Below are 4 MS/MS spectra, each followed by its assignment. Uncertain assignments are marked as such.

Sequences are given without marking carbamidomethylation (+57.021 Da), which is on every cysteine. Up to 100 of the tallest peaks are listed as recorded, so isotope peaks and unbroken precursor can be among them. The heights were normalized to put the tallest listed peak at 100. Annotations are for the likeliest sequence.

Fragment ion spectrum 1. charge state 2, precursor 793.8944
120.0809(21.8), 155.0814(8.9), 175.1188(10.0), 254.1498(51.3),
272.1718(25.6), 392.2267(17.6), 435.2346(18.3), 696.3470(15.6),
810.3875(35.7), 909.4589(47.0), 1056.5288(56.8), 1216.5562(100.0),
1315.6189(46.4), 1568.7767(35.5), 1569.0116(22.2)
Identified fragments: 120.0809 imm. F | 155.0814 b2-H2O | 175.1188 y1 | 254.1498 b3-H2O | 272.1718 y2 | 435.2346 y3 | 696.3470 y5 | 810.3875 y6 | 909.4589 y7 | 1056.5288 y8 | 1216.5562 y9 | 1315.6189 b11
Putative peptide: ATVVCFVNNFYPR
Est. probability: 99%

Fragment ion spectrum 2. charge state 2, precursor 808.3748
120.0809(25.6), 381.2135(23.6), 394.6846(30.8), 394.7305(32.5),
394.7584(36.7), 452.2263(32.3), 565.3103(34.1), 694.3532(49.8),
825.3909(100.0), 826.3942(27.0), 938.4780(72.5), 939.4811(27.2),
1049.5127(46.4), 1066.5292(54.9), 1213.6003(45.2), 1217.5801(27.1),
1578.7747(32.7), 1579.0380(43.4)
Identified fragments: no ion series assigned
Putative peptide: unidentified

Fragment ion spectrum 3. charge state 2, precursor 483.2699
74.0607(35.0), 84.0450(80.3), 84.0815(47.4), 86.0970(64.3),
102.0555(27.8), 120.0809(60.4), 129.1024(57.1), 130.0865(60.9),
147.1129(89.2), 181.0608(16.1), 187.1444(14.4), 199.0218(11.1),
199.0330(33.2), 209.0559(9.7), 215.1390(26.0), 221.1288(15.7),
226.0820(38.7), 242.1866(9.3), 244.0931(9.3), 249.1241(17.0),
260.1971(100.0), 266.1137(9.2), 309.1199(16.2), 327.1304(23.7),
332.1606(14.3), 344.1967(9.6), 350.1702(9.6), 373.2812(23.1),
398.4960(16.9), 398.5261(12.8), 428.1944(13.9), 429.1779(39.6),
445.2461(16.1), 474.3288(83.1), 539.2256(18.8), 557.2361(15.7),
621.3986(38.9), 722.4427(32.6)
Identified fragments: 74.0607 imm. T | 84.0450 imm. E-H2O | 84.0815 imm. K-NH3 | 86.0970 imm. L/I | 102.0555 a1 | 120.0809 imm. F | 129.1024 y1-H2O | 130.0865 y1-NH3 | 147.1129 y1 | 187.1444 internal TI-CO | 215.1390 internal TI | 221.1288 internal TF-CO | 226.0820 b2-H2O | 242.1866 y2-H2O | 244.0931 b2 | 249.1241 internal TF | 260.1971 y2 | 327.1304 b3-H2O | 332.1606 internal TFT-H2O | 350.1702 internal TFT | 373.2812 y3 | 474.3288 y4 | 621.3986 y5 | 722.4427 y6
Putative peptide: ENTFTILK
Est. probability: 99%

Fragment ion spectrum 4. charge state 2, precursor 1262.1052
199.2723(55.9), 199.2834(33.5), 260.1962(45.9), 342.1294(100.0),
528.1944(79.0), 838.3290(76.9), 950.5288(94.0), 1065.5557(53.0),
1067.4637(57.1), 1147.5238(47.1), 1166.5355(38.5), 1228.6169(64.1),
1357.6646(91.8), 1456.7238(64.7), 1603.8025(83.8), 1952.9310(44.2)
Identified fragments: 260.1962 y2 | 342.1294 internal PED | 528.1944 internal PEDGE | 950.5288 y9 | 1065.5557 y10 | 1067.4637 b9 | 1147.5238 y20^2 | 1166.5355 b10 | 1228.6169 y11 | 1357.6646 y12 | 1456.7238 y13 | 1603.8025 y14 | 1952.9310 y17
Putative peptide: KTPEDGEYFVEYDGGNTFTILK
Est. probability: 90%

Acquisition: The sample was obtained from Rattus norvegicus. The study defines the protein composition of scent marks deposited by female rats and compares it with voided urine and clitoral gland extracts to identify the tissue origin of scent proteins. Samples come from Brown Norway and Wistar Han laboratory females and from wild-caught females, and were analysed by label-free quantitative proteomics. Scent marks, urine or clitoral gland extracts diluted in 25 mM ammonium bicarbonate, in-solution trypsin digestion; nanoLC C18 (50 cm) 3-40% acetonitrile gradient, Q Exactive or Q Exactive HF, DDA top-10 HCD, label-free quantification. Digestion protease: trypsin.